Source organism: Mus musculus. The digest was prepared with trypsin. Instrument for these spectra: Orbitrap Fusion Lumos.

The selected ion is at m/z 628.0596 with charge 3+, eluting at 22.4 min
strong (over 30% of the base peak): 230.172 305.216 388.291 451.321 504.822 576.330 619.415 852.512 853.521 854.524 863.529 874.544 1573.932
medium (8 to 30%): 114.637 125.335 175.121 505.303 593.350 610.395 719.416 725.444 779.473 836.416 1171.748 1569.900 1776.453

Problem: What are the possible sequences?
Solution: (tmtpro)-AEAK(tmtpro)PGTPAK(tmtpro)
Certainty: near certain, 99%
Close rivals: none found

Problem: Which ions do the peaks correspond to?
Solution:
y1	451.321
y3	619.415
y6	874.544
b2	505.303
b3	576.330
b4(2+)	504.822
whole tag	305.216